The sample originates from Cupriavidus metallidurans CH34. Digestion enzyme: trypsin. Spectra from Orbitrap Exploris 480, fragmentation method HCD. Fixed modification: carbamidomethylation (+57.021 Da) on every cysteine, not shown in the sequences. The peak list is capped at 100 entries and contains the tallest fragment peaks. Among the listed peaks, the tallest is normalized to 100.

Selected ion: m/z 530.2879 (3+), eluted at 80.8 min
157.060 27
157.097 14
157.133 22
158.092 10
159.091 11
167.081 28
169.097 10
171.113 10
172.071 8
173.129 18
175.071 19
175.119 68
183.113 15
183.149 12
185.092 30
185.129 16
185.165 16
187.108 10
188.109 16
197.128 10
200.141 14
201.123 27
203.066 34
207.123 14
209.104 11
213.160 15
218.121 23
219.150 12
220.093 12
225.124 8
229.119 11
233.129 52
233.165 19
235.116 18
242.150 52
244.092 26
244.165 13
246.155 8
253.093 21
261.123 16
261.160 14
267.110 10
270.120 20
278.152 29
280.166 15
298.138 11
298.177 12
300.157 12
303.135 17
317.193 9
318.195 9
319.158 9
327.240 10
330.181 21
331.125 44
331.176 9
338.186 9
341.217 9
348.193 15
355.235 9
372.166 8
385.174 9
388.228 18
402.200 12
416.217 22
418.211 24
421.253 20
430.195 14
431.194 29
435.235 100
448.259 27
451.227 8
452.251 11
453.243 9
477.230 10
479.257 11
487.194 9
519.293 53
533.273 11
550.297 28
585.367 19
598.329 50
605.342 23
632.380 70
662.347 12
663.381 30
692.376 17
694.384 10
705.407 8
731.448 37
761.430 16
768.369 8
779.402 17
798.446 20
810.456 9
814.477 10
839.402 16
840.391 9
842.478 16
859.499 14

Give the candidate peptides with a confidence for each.
VIEHALFSSGIPYR
Estimated probability: 99%

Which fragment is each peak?
435.235,y3
175.119,y1
663.381,b6
550.297,b5
418.211,y3-NH3
218.121,y3(2+)
605.342,y5
330.181,internal LFS-H2O
779.402,y7
692.376,y6
185.165,a2
213.160,b2
348.193,internal LFS
479.257,b4
158.092,y1-NH3
810.456,b7
338.186,y2
451.227,internal IEHA

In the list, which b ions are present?
b2, b4, b5, b6 and b7.

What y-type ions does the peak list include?
y1, y2, y3, y5, y6 and y7.

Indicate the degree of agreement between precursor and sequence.
The m/z should be 530.2876 in theory, so the error is +0.6 ppm.